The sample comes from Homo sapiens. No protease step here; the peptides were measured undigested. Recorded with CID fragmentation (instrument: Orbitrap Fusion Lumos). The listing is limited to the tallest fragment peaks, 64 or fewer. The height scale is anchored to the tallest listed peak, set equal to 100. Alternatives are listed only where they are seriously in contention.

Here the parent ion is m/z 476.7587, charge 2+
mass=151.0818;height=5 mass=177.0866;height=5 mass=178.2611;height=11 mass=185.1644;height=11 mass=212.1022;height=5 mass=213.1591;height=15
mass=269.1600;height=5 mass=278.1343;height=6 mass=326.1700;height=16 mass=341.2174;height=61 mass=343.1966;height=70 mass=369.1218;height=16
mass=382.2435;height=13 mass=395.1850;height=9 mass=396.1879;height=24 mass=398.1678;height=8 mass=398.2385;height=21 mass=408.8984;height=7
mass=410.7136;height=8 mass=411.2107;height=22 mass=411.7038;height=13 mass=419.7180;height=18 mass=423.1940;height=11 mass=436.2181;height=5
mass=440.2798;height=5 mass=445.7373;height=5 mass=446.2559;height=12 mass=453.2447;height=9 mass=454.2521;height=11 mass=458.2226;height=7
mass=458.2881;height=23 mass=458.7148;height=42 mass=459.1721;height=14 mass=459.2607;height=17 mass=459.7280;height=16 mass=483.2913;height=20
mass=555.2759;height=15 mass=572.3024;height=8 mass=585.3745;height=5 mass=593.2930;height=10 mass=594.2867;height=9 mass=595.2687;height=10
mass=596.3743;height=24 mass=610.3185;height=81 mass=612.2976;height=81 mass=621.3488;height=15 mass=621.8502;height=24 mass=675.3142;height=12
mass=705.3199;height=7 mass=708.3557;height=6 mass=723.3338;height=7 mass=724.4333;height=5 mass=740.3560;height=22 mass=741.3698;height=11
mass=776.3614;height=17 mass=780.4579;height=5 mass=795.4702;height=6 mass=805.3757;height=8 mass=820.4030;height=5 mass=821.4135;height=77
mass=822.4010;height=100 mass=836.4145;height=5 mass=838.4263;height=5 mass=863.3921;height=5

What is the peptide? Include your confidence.
#1 IVQGPDPNL [0.99]

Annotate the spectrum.
* 822.4010 = y8-NH3
* 612.2976 = y6
* 610.3185 = b6
* 821.4135 = b8
* 343.1966 = y3
* 341.2174 = b3
* 740.3560 = y7
* 398.2385 = b4
* 326.1700 = y3-NH3
* 555.2759 = y5
* 213.1591 = b2
* 185.1644 = a2
* 595.2687 = y6-NH3
* 593.2930 = b6-NH3
* 594.2867 = y6-H2O
* 398.1678 = int QGPD
* 458.2226 = y4
* 723.3338 = y7-NH3
* 212.1022 = int PN

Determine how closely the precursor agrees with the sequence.
Calculated m/z: 476.7585; error: +0.3 ppm.